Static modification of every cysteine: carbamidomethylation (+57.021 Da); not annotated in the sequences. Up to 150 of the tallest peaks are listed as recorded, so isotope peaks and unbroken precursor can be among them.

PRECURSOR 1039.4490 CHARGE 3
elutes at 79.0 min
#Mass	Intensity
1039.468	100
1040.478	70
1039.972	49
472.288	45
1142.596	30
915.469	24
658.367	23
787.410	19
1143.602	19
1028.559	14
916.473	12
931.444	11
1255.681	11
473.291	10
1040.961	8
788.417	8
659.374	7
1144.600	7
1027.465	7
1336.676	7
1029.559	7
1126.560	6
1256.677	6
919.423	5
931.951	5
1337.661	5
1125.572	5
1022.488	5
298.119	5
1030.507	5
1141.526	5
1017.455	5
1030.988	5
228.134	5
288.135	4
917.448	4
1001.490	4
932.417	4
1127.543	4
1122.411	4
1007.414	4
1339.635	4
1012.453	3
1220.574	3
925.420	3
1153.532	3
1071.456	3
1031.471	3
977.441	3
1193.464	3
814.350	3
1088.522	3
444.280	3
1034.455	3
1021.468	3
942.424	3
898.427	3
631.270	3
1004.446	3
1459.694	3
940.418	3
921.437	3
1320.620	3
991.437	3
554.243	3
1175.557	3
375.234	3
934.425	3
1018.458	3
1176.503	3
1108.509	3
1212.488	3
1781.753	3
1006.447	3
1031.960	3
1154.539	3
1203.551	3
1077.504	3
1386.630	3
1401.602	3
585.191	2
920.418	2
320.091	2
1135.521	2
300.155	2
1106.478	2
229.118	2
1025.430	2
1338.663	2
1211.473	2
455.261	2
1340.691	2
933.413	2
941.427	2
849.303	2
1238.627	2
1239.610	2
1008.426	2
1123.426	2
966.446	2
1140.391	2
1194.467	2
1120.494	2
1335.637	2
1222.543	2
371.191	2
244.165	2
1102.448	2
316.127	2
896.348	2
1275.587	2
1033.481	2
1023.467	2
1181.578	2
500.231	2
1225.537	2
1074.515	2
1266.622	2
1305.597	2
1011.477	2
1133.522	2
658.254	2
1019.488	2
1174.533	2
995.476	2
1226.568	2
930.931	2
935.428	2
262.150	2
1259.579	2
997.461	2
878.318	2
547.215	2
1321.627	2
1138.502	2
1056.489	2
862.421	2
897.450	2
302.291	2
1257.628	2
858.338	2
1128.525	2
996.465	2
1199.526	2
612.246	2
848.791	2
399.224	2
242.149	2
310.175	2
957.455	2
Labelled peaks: y3 +TVR (375.234), y4 +P (472.288), y5 +W (658.367), y6 +E (787.410), y7 +Q (915.469), y8 +L (1028.559), y9 +N (1142.596), y10 +I (1255.681), b2 +EW (316.127), b10 (1211.473), y4-NH3 (455.261), y4-NH3^2+ (228.134), y9-NH3 (1125.572), b2-H2O (298.119), b5-H2O (585.191), b9-H2O (1122.411), b10-H2O (1193.464), b15-NH3^2+ (849.303), a2 (288.135), LQ internal (242.149), DGM(+15.99) internal (320.091), LQE internal (371.191), y4 M+1 (473.291), y5 M+1 (659.374), y6 M+1 (788.417), y7 M+1 (916.473), y8 M+1 (1029.559), y9 M+1 (1143.602), y9 M+2 (1144.600), b10-H2O M+1 (1194.467), y10 M+1 (1256.677)
Peptide matches:
  EWGDDM(+15.99)KFDASDEDGM(+15.99)INLQEWPTVR	fairly high, 90%
Elemental formula: C133H194N34O49S2
Theoretical neutral mass: 3115.3175 Da
Precursor error: +2.4 ppm
Organism: Ectocarpus siliculosus
Observed mass: 3115.325 Da
Residues whose order the peaks leave open: E1-W2, G3-A10, S11-M16, T24-R26

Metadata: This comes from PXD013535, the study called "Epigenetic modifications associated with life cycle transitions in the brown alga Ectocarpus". Source organism: Ectocarpus siliculosus. Sample details: strain: Ec32; material: histones from isolated nuclei; extract: acid-extracted histones, SDS-PAGE gel band, protease digest. Proteins were cut into peptides with trypsin. Instrument and fragmentation method: Q Exactive HF-X, HCD.